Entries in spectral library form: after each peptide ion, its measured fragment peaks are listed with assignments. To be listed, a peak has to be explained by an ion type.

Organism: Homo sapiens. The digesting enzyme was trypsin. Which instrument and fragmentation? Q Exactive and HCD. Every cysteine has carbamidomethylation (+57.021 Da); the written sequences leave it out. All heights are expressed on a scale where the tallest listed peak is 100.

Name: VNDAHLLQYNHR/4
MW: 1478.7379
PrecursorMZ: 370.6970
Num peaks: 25
110.073 100 immonium H
136.077 76 immonium Y
156.596 12 y_2++
175.121 54 y_1
209.105 23 int. AH
223.159 13 int. HL-CO
230.080 14 int. ND
251.155 14 int. HL
295.152 14 y_2-NH3
312.181 41 y_2
322.190 12 int. AHL
324.137 19 int. DAH
350.669 18 y_5-NH3++
360.867 16 y_8+++
409.202 9 y_3-NH3
426.225 50 y_3
438.182 11 int. NDAH
472.263 8 y_7++
540.797 16 y_8++
572.264 10 y_4-NH3
589.292 66 y_4
700.328 18 y_5-NH3
717.351 33 y_5
830.441 25 y_6
943.519 20 y_7
Estimated probability: 0.99

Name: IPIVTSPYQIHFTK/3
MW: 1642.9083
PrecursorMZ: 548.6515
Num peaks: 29
120.083 12 immonium F
129.104 22 y_1-H2O
130.088 14 y_1-NH3
136.077 43 immonium Y
147.114 28 y_1
183.116 12 int. VT-H2O
183.151 100 a_2
185.167 51 int. IV-CO
201.126 13 int. VT
211.147 79 b_2
213.161 28 int. IV
248.163 11 y_2
286.144 22 int. TSP
292.134 9 int. YQ
310.217 22 int. PIV
395.233 18 y_3
510.957 24 y_13+++
511.293 39 y_13+++ 13C
517.282 52 y_8++
532.297 30 y_4
560.801 30 y_9++
593.369 13 b_6-H2O
645.374 31 y_5
660.856 16 y_11++
756.413 11 y_6-NH3
773.428 23 y_6
1033.555 52 y_8
1120.585 18 y_9
1221.640 29 y_10
Estimated probability: 0.99